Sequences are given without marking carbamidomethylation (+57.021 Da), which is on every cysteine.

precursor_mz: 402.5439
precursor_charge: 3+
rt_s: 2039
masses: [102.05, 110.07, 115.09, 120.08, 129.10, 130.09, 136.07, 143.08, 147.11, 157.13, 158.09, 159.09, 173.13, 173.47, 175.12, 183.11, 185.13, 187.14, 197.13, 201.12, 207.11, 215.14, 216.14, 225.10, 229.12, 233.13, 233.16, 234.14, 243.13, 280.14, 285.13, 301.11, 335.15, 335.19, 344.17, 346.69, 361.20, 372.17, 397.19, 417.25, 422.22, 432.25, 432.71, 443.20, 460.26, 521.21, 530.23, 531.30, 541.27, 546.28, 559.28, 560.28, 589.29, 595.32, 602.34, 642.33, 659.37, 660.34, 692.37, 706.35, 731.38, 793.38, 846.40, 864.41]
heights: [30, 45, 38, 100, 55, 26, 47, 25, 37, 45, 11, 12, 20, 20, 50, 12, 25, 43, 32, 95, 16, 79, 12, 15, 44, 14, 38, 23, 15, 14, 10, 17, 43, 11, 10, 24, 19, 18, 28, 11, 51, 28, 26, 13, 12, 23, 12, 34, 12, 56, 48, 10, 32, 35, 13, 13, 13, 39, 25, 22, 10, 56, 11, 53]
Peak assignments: 102.05 [imm E], 110.07 [imm H], 120.08 [imm F], 129.10 [y1-H2O], 130.09 [y1-NH3], 147.11 [y1], 201.12 [a2], 229.12 [b2], 234.14 [y2], 280.14 [y5 2+], 335.19 [y3], 397.19 [y7 2+], 422.22 [y4], 432.71 [y8 2+], 443.20 [internal ASFH], 541.27 [y5-H2O], 559.28 [y5], 706.35 [y6], 793.38 [y7], 846.40 [y8-H2O], 864.41 [y8]
Best hit: VELASFHSTSK - almost certain, 99%
PTMs: none; Chemical formula: C53H84N14O18; Monoisotopic mass: 1204.6088 Da; Precursor error: +0.9 ppm; Matched intensity: 43%; Precursor neutral mass: 1204.610 Da; Order not shown by the fragments: V1-E2

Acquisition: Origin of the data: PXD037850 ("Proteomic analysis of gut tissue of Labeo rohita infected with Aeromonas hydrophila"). The origin of the sample is Labeo rohita. Sample conditions: material: intestine tissue; treatment: vehicle (PBS injection); time: 48 hours post infection. The sample was digested using trypsin. MS2 spectra: HCD, acquired on Orbitrap Fusion.